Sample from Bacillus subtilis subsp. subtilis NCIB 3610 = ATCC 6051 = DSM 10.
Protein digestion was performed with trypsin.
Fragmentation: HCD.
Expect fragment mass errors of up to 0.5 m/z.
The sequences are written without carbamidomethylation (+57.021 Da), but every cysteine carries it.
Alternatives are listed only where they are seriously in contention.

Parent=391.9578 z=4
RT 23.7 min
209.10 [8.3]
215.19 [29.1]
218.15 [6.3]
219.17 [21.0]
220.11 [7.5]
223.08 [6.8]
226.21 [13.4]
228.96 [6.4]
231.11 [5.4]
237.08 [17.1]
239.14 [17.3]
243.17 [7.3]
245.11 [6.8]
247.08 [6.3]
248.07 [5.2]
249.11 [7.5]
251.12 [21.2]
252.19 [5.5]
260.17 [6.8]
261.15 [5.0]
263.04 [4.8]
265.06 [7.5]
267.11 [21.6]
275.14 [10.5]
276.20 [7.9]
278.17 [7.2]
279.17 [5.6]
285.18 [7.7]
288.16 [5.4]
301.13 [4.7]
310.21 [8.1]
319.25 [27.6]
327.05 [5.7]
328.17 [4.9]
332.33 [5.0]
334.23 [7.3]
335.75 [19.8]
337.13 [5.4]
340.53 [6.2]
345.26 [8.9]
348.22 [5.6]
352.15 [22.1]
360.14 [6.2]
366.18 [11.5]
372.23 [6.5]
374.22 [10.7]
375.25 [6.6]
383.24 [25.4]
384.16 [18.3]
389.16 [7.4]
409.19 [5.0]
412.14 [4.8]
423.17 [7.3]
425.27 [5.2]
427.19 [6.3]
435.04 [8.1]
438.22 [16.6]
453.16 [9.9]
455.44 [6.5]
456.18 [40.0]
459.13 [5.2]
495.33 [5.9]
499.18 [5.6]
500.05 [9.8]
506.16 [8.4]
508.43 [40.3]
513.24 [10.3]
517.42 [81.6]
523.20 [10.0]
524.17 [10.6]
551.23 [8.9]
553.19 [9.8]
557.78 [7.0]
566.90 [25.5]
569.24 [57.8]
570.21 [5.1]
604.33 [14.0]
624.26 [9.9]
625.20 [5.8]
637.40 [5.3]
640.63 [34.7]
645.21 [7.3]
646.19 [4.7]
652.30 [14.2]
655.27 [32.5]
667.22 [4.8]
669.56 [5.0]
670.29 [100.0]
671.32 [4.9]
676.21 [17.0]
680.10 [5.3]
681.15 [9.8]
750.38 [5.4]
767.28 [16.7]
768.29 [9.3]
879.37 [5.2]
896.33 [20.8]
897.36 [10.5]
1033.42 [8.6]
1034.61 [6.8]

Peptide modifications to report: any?
No, there is none to report.

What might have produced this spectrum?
{"LTAFVHEYSQNKK": "confident"}

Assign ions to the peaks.
275.14 → y2 +KK
389.16 → y3 +N
604.33 → y5 +SQ
767.28 → y6 +Y
896.33 → y7 +E
1033.42 → y8 +H
345.26 → y8^3+
566.90 → y9^2+ +V
640.63 → y10^2+ +F
676.21 → y11^2+ +A
215.19 → b2 +LT
508.43 → y8-18^2+
517.42 → y4 or y8^2+
768.29 → y6 M+1
897.36 → y7 M+1
1034.61 → y8 M+1

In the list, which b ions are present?
b2.

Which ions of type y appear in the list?
y2, y3, y5, y6, y7, y8, y9, y10 and y11.